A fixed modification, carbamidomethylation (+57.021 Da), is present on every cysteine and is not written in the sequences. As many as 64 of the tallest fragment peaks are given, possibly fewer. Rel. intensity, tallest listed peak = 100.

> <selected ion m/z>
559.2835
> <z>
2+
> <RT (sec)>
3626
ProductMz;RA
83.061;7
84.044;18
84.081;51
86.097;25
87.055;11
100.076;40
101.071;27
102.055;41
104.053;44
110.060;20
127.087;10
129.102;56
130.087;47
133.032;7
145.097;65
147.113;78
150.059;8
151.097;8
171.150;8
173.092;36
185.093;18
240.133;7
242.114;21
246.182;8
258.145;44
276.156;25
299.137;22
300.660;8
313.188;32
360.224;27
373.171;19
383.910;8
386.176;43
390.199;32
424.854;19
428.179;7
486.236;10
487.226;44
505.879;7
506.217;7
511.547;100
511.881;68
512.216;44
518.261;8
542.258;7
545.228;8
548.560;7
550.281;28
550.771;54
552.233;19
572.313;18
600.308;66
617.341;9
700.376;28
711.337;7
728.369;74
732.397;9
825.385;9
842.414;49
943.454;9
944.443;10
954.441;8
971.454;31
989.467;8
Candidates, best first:
- RNDTLQNEK	50%
- RNDTIQNEK	50%
Neutral mass: 1116.552 Da
Identified fragments (first sequence):
ion	m/z
y1	147.113
y2	276.156
y3	390.199
y4	518.261
y6	732.397
b3	386.176
b4	487.226
b5	600.308
b5++	300.660
b6	728.369
b7	842.414
b8	971.454
b8++	486.236
y1-H2O	129.102
y1-NH3	130.087
y2-H2O	258.145
y3-NH3	373.171
y8-H2O	943.454
y8-NH3	944.443
b6-NH3	711.337
b7-NH3	825.385
b8-NH3	954.441
a5	572.313
a6	700.376
precursor-H2O++	550.281
precursor-NH3++	550.771
imm E-H2O	84.044
imm K-NH3	84.081
imm L/I	86.097
imm N	87.055
imm Q	101.071
imm E	102.055

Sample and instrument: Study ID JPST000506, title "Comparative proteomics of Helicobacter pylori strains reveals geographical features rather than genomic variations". Sample conditions: organism: Helicobacter pylori. Digestion: trypsin.